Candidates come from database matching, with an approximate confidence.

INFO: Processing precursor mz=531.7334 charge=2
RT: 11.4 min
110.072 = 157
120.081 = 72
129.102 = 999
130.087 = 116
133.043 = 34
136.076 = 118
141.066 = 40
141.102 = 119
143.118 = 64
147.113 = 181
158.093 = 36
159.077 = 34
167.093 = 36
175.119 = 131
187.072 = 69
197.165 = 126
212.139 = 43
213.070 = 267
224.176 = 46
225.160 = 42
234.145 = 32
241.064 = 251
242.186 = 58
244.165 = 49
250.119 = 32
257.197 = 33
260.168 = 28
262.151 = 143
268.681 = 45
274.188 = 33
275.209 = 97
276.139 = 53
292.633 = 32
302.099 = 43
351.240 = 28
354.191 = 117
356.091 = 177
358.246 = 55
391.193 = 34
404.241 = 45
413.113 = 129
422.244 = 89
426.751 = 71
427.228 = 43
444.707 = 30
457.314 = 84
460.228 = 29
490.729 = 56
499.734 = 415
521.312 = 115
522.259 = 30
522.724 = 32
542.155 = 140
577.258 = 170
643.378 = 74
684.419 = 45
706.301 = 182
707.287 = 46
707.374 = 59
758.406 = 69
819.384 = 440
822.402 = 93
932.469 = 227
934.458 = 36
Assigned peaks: 147.11 [y1 +K]; 275.21 [y2 +K]; 422.24 [y3 +M(ox)]; 521.31 [y4 +V]; 707.37 [y6 +GE]; 354.19 [y6++]; 822.40 [y7 +D]; 460.23 [y8++ +P]; 241.06 [b2 +C(pyrocam)P]; 356.09 [b3 +D]; 413.11 [b4 +G]; 542.16 [b5 +E]; 129.10 [y1-H2O]; 130.09 [y1-NH3]; 257.20 [y2-H2O]; 358.25 [y3-CH4SO]; 457.31 [y4-CH4SO]; 643.38 [y6-CH4SO]; 758.41 [y7-CH4SO]; 213.07 [a2]; 499.73 [precursor-CH4SO++]; 522.72 [precursor-H2O++]; 302.10 [int(DGE)]
Leading candidate: C(pyrocam)PDGEVM(ox)KK
ID confidence: 90%
Modified residues: cyclised carbamidomethylation on C1 and oxidation on M7
Theoretical neutral mass: 1061.4522 Da
Matched intensity: 54%
Backbone bonds with an ion: 8 of 8
Protein's organism: Homo sapiens
Measured neutral mass: 1061.452 Da
Stretches of unproven order: none

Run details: This sample is of Homo sapiens origin. Experimental condition: strain: LN308 glioblastoma cell line; material: conditioned medium (secretome); medium: serum-free DMEM; extract: ethanol-precipitated proteins, tryptic digest. Peptides were produced with trypsin as the protease. The instrument in this experiment was Q Exactive; ions were fragmented by HCD.